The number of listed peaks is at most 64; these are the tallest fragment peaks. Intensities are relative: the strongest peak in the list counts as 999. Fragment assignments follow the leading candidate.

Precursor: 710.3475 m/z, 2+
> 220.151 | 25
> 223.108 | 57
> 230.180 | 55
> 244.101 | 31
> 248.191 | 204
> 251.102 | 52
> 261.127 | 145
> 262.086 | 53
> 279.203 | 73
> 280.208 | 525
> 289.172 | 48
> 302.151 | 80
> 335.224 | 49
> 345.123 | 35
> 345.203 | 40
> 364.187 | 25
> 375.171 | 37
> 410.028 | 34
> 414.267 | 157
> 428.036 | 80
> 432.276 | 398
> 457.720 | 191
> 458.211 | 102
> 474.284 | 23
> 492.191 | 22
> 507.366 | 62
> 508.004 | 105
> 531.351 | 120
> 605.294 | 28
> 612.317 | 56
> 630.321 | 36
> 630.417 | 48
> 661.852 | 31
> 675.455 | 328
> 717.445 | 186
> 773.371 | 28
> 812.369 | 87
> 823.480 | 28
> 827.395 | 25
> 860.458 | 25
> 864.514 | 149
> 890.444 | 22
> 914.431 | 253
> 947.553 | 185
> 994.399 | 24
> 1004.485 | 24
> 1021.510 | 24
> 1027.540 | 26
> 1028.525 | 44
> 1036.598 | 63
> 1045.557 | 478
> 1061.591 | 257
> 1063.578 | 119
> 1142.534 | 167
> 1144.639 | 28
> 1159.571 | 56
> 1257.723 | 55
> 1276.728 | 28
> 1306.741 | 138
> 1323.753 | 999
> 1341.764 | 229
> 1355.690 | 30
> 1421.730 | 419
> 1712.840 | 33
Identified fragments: y2 = 248.191; y3 = 335.224; y4 = 432.276; y6 = 630.417; y7 = 717.445; y8 = 864.514; y10 = 1159.571; b2 = 261.127; b3 = 375.171; y2-H2O = 230.180; y4-H2O = 414.267; y9-H3PO4 = 947.553; y9-H3PO4++ = 474.284; y10-H3PO4 = 1061.591; b4-H3PO4 = 458.211; b4-CH4SO = 492.191; b8-H3PO4 = 890.444
Ranking: {"IM[Oxidation]NT[Phospho]FSVVPSPK[Label:2H(4)]": "99%"}
Mods: oxidation on M2, phosphorylation on T4 and a SILAC label on K12; Intensity explained: 28%; Backbone bonds with an ion: 8 of 11; Order taken from the database: I1-M2, P11-K12

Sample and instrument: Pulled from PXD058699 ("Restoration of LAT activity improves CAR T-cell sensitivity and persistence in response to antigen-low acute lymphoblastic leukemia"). The sample analysed here came from Homo sapiens. The proteins had been digested by trypsin. Acquisition instrument: Q Exactive HF-X. Note that fragments of known charge are reported as if singly charged.